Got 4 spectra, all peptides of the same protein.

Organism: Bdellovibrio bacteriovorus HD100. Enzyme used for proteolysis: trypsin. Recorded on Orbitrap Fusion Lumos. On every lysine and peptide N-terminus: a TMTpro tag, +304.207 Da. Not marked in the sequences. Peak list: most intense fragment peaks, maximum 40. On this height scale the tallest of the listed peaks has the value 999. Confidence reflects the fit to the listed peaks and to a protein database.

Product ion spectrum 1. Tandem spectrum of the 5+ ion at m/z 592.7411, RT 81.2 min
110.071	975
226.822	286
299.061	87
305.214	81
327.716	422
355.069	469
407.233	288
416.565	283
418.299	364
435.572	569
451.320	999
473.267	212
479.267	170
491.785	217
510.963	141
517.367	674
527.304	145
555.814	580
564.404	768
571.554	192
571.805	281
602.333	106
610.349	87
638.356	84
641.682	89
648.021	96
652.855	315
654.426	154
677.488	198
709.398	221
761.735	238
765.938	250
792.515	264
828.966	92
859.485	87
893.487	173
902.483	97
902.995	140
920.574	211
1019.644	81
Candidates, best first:
1. IVHVDNAGHGLLWSHVQDILK - very strong
Fragment ions: 451.320 y(1), 110.071 imm H, 564.404 y(2), 517.367 b(2), 555.814 b(8)(2+), 435.572 b(10)(3+), 327.716 b(3)(2+), 418.299 b(1), 652.855 b(10)(2+), 416.565 b(9)(3+), 792.515 y(4), 765.938 b(12)(2+), 761.735 b(18)(3+), 709.398 b(11)(2+), 491.785 b(6)(2+), 473.267 b(11)(3+), 920.574 y(5), 677.488 y(3), 893.487 b(14)-18(2+), 654.426 b(3), 527.304 b(7)(2+), 510.963 b(12)(3+), 305.214 cleaved tag, 1019.644 y(6)

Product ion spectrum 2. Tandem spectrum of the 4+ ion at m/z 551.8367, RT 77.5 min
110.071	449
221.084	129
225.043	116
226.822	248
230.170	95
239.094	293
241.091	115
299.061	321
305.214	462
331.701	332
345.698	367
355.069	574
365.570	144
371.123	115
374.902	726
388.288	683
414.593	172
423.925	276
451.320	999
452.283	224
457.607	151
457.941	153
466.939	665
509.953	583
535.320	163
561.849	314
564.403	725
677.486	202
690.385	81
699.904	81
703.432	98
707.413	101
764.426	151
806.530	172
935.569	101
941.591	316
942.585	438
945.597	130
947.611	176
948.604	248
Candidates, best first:
1. FTHKFEELLK - very strong
Fragment ions: 451.320 y(1), 374.902 b(4)(3+), 564.403 y(2), 466.939 b(6)(3+), 509.953 b(7)(3+), 305.214 cleaved tag, 110.071 imm H, 345.698 b(3)(2+), 561.849 b(4)(2+), 423.925 b(5)(3+), 452.283 b(1), 677.486 y(3), 806.530 y(4), 535.320 b(2)-18, 764.426 b(7)(2+), 935.569 y(5), 690.385 b(3), 699.904 b(6)(2+)

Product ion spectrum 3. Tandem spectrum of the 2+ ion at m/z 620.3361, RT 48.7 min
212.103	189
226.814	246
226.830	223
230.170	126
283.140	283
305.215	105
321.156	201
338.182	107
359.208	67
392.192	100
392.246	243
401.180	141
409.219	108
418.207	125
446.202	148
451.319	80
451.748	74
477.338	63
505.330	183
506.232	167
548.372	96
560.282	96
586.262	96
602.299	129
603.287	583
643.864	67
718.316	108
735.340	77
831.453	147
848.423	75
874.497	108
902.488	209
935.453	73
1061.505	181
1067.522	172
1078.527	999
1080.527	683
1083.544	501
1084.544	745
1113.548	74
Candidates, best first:
1. SLDPNAYR - very strong
Fragment ions: 603.287 y(5)-17, 283.140 int(PNA), 392.246 b(1), 902.488 b(6), 321.156 y(2)-17, 505.330 b(2), 506.232 y(4)-17, 446.202 int(PNAY), 831.453 b(5), 874.497 a(6), 409.219 y(3), 718.316 y(6)-17, 338.182 y(2), 305.215 cleaved tag, 392.192 y(3)-17, 735.340 y(6), 848.423 y(7), 477.338 a(2)

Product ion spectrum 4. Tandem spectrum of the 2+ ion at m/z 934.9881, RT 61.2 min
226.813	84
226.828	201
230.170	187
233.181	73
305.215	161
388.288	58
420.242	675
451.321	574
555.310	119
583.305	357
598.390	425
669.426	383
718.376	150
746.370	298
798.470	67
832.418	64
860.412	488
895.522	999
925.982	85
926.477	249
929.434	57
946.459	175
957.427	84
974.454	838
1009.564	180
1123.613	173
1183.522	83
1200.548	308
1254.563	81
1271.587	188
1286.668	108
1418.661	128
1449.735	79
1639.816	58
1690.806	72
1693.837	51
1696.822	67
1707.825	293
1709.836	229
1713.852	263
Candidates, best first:
1. DYYNNPEAFK - very strong
Fragment ions: 895.522 y(5), 974.454 b(5), 420.242 b(1), 451.321 y(1), 860.412 b(4), 598.390 y(2), 669.426 y(3), 583.305 b(2), 1200.548 b(7), 746.370 b(3), 926.477 prec-17(2+), 1271.587 b(8), 1009.564 y(6), 946.459 a(5), 1123.613 y(7), 305.215 cleaved tag, 718.376 a(3), 1418.661 b(9), 555.310 a(2), 1286.668 y(8), 925.982 prec-18(2+), 957.427 b(5)-17, 1183.522 b(7)-17, 1254.563 b(8)-17, 1449.735 y(9), 798.470 y(4), 832.418 a(4)

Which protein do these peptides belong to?
AMP-ligase (Bd3151, Q6MIK4).

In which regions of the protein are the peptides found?
SLDPNAYR (23-30), IVHVDNAGHGLLWSHVQDILK (202-222), FTHKFEELLK (398-407), DYYNNPEAFK (649-658).

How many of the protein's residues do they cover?
49 of 805 residues, which is 6%.